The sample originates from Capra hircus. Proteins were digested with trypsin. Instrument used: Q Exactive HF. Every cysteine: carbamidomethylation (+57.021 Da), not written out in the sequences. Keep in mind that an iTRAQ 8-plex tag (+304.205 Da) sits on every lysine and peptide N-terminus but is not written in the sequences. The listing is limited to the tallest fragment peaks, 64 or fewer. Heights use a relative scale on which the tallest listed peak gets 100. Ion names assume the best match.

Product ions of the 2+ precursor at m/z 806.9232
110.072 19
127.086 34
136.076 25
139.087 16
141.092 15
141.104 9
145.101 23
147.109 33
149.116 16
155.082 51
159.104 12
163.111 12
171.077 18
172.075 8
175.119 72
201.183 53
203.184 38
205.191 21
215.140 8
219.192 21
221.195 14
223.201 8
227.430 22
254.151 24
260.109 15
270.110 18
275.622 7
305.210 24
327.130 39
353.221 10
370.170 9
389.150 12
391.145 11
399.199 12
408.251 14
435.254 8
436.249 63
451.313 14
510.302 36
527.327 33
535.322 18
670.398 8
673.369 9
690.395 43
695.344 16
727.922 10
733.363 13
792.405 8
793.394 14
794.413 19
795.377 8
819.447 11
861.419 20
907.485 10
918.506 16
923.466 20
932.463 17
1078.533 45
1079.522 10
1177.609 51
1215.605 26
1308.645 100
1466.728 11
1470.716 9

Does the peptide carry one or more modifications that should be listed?
No modification to report.

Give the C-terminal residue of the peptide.
The residue is arginine (R).

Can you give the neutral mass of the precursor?
1611.832 Da, i.e. (m/z − 1.00728) × 2.

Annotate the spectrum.
175.119 → y1
527.327 → y5
690.395 → y6
819.447 → y7
918.506 → y8
1078.533 → y9
1177.609 → y10
436.249 → b1
535.322 → b2
695.344 → b3
794.413 → b4
923.466 → b5
510.302 → y5-17
673.369 → y6-17
408.251 → a1
254.151 → int. PGV
353.221 → int. PGVV
389.150 → int. CVE
136.076 → Imm-Y

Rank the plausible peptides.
{"MVCVEYPGVVR": "very high"}

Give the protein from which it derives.
General transcription factor 3C polypeptide 5 (A0A8C2P5K5), residues 24 to 34 (other genes whose proteins hold it: 3).